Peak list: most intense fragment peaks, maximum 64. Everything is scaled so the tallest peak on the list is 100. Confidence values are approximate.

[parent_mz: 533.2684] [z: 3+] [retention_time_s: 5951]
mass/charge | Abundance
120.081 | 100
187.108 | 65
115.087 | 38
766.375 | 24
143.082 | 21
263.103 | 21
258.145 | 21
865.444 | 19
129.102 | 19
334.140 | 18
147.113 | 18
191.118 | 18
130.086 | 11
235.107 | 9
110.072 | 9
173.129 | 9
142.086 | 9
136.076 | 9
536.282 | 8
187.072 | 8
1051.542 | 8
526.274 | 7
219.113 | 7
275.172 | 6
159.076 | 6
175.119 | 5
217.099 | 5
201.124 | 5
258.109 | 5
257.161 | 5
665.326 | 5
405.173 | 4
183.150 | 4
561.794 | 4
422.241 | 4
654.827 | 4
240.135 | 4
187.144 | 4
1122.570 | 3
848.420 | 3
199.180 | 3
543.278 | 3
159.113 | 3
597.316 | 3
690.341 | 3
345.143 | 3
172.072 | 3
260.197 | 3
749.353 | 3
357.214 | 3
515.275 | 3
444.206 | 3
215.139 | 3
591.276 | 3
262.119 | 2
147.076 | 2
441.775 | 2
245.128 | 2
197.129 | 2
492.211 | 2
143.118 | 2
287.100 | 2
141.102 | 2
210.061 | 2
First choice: AAFDAAK(+58.01)VTENFQK [75%]
Measured neutral mass: 1596.783 Da
Identified fragments:
147.113 y1
275.172 y2
422.241 y3
536.282 y4
665.326 y5
766.375 y6
865.444 y7
1051.542 y8
526.274 y8 2+
1122.570 y9
561.794 y9 2+
597.316 y10 2+
654.827 y11 2+
143.082 b2
405.173 b4
129.102 y1-H2O
130.086 y1-NH3
257.161 y2-H2O
258.145 y2-NH3
749.353 y6-NH3
848.420 y7-NH3
115.087 a2
159.076 internal-DA-CO
173.129 internal-VT-CO
187.072 internal-DA
191.118 internal-AF-CO
201.124 internal-VT
219.113 internal-AF
235.107 internal-FD-CO
258.109 internal-DAA
262.119 internal-NF
263.103 internal-FD
334.140 internal-AFD
345.143 internal-TEN
357.214 internal-AK(+58.01)V
444.206 internal-DAAK(+58.01)
492.211 internal-TENF
120.081 Imm-F

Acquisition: Species listed for the study: Caenorhabditis elegans and Homo sapiens. Digestion protease: trypsin. Instrument: Q Exactive HF, HCD.